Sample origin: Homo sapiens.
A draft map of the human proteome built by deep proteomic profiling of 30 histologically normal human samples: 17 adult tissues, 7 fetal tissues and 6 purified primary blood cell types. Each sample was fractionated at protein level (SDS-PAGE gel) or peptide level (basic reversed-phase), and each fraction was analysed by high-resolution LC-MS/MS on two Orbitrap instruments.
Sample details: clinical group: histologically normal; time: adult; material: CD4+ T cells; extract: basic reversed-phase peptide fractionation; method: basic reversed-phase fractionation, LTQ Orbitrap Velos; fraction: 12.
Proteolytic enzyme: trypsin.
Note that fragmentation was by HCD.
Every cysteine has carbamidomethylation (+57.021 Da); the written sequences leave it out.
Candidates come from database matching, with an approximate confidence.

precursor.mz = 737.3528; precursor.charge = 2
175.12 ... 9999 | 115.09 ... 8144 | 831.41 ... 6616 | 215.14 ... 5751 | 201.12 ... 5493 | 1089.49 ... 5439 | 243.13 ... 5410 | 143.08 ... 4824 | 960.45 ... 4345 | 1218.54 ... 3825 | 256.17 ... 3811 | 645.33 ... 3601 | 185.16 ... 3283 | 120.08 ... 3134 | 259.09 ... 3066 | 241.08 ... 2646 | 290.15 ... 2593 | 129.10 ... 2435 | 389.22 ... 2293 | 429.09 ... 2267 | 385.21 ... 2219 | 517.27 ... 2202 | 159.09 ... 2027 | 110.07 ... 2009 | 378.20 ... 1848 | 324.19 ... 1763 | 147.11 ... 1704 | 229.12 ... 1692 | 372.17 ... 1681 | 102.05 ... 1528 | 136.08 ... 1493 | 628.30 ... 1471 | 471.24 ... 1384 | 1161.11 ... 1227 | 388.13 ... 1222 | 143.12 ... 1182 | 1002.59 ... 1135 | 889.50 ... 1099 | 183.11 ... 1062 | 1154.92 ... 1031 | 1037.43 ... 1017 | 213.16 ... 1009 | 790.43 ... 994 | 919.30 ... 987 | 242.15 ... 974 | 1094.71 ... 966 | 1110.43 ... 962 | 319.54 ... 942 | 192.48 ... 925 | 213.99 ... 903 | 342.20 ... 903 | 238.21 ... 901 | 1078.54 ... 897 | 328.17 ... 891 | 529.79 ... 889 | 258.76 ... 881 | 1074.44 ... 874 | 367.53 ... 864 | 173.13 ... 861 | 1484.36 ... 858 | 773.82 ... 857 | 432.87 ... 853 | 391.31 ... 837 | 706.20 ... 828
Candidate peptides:
- [Carbamyl]-VIEEEWQQVDR [99%]
Elemental formula: C63H96N18O23
Theoretical neutral mass: 1472.6896 Da
Error: +1.0 ppm
Share of listed intensity explained: 60%
Cleavages seen: 10 of 10
Organism: Homo sapiens
Annotation:
| m/z | ion |
|---|---|
| 102.05 | imm. E |
| 115.09 | a1 |
| 143.08 | b1 |
| 159.09 | imm. W |
| 175.12 | y1 |
| 215.14 | int. IE-CO |
| 241.08 | int. EE-H2O |
| 243.13 | int. IE |
| 256.17 | b2 |
| 259.09 | int. EE |
| 290.15 | y2 |
| 372.17 | int. IEE |
| 385.21 | b3 |
| 388.13 | int. EEE |
| 389.22 | y3 |
| 517.27 | y4 |
| 628.30 | y5-NH3 |
| 645.33 | y5 |
| 831.41 | y6 |
| 960.45 | y7 |
| 1089.49 | y8 |
| 1218.54 | y9 |